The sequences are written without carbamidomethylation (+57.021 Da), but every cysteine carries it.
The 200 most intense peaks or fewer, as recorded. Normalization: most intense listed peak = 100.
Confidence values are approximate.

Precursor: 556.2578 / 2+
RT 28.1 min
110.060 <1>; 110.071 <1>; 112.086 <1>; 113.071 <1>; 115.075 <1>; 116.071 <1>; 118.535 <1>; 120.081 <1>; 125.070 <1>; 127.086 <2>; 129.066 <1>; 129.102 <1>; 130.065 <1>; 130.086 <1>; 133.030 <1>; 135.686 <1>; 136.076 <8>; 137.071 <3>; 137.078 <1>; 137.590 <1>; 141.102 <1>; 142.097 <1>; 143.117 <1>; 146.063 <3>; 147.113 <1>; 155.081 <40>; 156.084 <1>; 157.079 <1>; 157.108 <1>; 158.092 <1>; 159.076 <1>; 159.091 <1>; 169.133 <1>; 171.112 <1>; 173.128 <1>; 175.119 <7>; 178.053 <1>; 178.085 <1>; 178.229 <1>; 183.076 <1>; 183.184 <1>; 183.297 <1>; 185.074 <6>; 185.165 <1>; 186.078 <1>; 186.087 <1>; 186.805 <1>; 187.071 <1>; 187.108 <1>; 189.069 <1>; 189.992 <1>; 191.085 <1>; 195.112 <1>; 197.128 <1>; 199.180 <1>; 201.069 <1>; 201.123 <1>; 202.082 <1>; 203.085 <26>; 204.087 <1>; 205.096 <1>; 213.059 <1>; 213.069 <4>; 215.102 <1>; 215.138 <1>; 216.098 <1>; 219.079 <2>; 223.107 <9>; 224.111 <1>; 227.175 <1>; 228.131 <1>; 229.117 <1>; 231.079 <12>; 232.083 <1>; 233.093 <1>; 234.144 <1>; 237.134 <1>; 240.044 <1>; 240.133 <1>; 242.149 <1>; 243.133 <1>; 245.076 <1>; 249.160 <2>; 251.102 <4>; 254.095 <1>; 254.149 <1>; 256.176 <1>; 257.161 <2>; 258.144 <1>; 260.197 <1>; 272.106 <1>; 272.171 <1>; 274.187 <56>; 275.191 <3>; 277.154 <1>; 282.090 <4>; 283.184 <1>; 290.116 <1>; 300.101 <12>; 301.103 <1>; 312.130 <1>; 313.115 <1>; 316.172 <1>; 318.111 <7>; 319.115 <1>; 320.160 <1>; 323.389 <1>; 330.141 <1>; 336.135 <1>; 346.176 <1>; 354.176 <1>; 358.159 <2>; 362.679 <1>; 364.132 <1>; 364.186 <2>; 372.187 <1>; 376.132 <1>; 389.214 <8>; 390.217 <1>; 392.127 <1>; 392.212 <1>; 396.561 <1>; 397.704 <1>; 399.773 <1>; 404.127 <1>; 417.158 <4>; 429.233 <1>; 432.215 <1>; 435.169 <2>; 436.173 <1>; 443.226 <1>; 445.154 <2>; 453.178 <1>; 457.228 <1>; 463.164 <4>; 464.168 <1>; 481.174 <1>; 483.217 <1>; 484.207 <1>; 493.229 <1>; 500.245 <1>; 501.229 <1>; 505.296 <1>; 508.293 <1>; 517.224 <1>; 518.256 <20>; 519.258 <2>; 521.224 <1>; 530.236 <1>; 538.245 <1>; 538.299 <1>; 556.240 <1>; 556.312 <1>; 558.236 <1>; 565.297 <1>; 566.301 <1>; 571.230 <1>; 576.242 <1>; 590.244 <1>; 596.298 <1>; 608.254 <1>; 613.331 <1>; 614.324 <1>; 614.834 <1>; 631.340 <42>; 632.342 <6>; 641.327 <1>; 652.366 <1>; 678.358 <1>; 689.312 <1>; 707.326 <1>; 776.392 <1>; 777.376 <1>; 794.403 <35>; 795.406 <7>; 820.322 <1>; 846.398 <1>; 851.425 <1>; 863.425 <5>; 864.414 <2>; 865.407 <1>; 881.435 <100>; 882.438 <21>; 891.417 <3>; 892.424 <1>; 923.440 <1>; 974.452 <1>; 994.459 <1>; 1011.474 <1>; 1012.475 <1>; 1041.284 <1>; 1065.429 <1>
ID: [Acetyl]-GMSYLEDVR - 0.85
Error: -0.5 ppm | Matched intensity: 79% | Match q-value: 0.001 | Protein match: Receptor tyrosine-protein kinase erbB-2 (ERBB2, P04626) | Protein positions: 832-840 | Residues the ladder does not order: none
Identified fragments: 175.119 -> y1, 274.187 -> y2, 389.214 -> y3, 518.256 -> y4, 631.340 -> y5, 316.172 -> y5++, 794.403 -> y6, 397.704 -> y6++, 881.435 -> y7, 1012.475 -> y8, 231.079 -> b2, 318.111 -> b3, 481.174 -> b4, 157.108 -> y1-H2O, 158.092 -> y1-NH3, 256.176 -> y2-H2O, 257.161 -> y2-NH3, 372.187 -> y3-NH3, 500.245 -> y4-H2O, 501.229 -> y4-NH3, 613.331 -> y5-H2O, 776.392 -> y6-H2O, 777.376 -> y6-NH3, 863.425 -> y7-H2O, 864.414 -> y7-NH3, 432.215 -> y7-H2O++, 994.459 -> y8-H2O, 213.069 -> b2-H2O, 300.101 -> b3-H2O, 463.164 -> b4-H2O, 576.242 -> b5-H2O, 820.322 -> b7-H2O, 203.085 -> a2, 290.116 -> a3, 453.178 -> a4, 187.108 -> internal DV-CO, 191.085 -> internal MS-CO, 201.069 -> internal MS-H2O, 215.102 -> internal DV, 215.138 -> internal LE-CO, 219.079 -> internal MS, 223.107 -> internal SY-CO, 233.093 -> internal SY-H2O, 243.133 -> internal LE, 245.076 -> internal ED, 249.160 -> internal YL-CO, 251.102 -> internal SY, 277.154 -> internal YL, 346.176 -> internal SYL-H2O, 358.159 -> internal LED, 364.186 -> internal SYL, 457.228 -> internal LEDV, 493.229 -> internal SYLE, 521.224 -> internal YLED, 112.086 -> imm(R-NH3), 136.076 -> imm(Y), 137.078 -> imm(Y) isotope, 204.087 -> a2 isotope, 224.111 -> internal SY-CO isotope, 232.083 -> b2 isotope, 275.191 -> y2 isotope, 301.103 -> b3-H2O isotope, 319.115 -> b3 isotope, 390.217 -> y3 isotope, 464.168 -> b4-H2O isotope, 519.258 -> y4 isotope, 632.342 -> y5 isotope, 795.406 -> y6 isotope, 882.438 -> y7 isotope

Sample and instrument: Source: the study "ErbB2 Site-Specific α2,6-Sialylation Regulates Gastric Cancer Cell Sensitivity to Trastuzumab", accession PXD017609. The analysed material came from Homo sapiens. Recorded for this sample: material: ErbB2 immunoprecipitate, gel band. Enzymatic digestion was performed using trypsin. How were the spectra acquired? On Orbitrap Fusion, using HCD.